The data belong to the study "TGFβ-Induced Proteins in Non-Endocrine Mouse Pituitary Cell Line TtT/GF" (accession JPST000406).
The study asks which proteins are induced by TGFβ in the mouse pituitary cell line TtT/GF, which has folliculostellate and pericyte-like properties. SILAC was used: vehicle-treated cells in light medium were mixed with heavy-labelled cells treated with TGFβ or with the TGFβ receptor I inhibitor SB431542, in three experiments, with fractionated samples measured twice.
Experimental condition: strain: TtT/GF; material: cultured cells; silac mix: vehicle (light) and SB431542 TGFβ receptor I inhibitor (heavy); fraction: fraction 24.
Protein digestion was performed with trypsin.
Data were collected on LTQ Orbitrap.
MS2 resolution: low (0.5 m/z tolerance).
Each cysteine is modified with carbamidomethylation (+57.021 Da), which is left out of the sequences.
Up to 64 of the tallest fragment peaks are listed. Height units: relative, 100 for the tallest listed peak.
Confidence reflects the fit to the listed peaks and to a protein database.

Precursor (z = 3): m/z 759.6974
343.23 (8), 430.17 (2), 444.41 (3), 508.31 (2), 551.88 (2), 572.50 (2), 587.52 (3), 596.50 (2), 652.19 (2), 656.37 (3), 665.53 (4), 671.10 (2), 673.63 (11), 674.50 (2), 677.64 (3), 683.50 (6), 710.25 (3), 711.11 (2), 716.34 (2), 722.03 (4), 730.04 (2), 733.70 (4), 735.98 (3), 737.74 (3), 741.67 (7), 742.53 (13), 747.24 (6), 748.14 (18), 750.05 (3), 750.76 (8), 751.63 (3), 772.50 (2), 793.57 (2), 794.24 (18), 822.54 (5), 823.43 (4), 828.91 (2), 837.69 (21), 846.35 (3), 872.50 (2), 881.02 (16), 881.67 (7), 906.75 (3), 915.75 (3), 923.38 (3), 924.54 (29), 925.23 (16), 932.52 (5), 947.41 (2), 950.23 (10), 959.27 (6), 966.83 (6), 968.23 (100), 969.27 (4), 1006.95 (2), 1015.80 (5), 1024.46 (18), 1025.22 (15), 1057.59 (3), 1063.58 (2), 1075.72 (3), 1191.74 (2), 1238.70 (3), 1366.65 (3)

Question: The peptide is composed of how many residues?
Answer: The peptide is 22 residues long.

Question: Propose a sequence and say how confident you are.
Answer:
- NDLSSSSGSLNLSHGSSSLEHR[Label:13C(6)] [0.99]

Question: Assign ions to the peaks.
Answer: y(9)^2 at 508.31, y(10)^2 at 551.88, y(12)^2 at 665.53, y(15)^2 at 794.24, y(16)^2 at 837.69, y(17)^2 at 881.02, y(18)^2 at 924.54, y(19)^2 at 968.23, y(20)^2 at 1024.46, b(3) at 343.23, b(8) at 748.14